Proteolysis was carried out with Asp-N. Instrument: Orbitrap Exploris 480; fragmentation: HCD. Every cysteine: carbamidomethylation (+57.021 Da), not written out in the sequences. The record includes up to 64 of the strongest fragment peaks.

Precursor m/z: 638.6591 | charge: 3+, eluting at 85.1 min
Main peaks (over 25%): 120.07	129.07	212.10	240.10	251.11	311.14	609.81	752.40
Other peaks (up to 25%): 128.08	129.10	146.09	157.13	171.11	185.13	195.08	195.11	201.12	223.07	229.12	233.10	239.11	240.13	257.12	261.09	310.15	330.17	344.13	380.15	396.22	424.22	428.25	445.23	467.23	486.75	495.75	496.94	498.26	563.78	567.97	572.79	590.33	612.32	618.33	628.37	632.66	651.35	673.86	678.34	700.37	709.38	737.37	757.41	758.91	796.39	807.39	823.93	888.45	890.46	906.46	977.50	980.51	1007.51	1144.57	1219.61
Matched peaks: 120.07 is y1; 157.13 is int AL-28; 171.11 is int AV; 185.13 is int AL; 201.12 is int LS; 229.12 is int VE; 233.10 is y2-18; 239.11 is b2-18; 240.10 is b2-17; 251.11 is y2; 257.12 is b2; 261.09 is int EM; 310.15 is b3-18; 311.14 is b3-17; 330.17 is int LSE; 380.15 is y3; 424.22 is b4-17; 428.25 is int VEKA; 445.23 is b8-18^2; 467.23 is int SELH; 495.75 is b9-18^2; 563.78 is y10-18^2; 572.79 is y10^2; 609.81 is b11-18^2; 632.66 is precursor-18^3; 673.86 is b12-18^2; 678.34 is y6; 709.38 is b13-18^2; 737.37 is y13^2; 752.40 is b7-18; 758.91 is b14-18^2; 807.39 is y7; 823.93 is b15-17^2; 888.45 is y8-18; 906.46 is y8; 1007.51 is y9; 1144.57 is y10; 1219.61 is b11-17
Candidate: QQALSELHTVEKAVEMT
Confidence: very strong
Modified residues: none
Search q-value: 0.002
Observed mass: 1912.955 Da
Termini: one end was not made by the enzyme
Order not shown by the fragments: A3-L4, S5-L7, K12-V14